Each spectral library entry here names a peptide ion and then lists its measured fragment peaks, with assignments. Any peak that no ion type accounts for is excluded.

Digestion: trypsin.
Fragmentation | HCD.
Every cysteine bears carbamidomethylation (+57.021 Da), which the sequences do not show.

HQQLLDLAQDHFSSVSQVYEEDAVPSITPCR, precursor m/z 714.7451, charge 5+
185.092 (12) <int(PS)>
216.098 (5) <int(SQ)>
244.093 (7) <int(QD)>
265.118 (6) <int(YE-CO)>
266.125 (13) <b2>
293.112 (15) <int(YE)>
399.224 (5) <int(PSIT)>
415.177 (7) <y3-NH3>
415.712 (100) <y7^2+>
432.201 (25) <y3>
507.269 (5) <b4>
533.248 (26) <y4>
537.180 (13) <int(YEED)>
646.333 (18) <y5>
650.326 (6) <b11^2+>
678.673 (11) <b18^3+>
733.364 (36) <y6>
735.375 (14) <b6>
767.371 (8) <b13^2+>
776.040 (6) <b20^3+>
801.886 (14) <b14-H2O^2+>
810.891 (13) <b14^2+>
812.408 (9) <y7-H2O>
830.417 (92) <y7>
851.419 (18) <b15-H2O^2+>
860.424 (22) <b15^2+>
881.077 (7) <b23^3+>
881.409 (15) <b23^3+ M+1>
894.938 (13) <b16-H2O^2+>
903.942 (9) <b16^2+>
958.963 (9) <b17-H2O^2+>
959.464 (14) <b17-NH3^2+>
967.971 (33) <b17^2+>
1017.503 (40) <b18^2+>
1099.036 (9) <b19^2+>
Certainty: 99%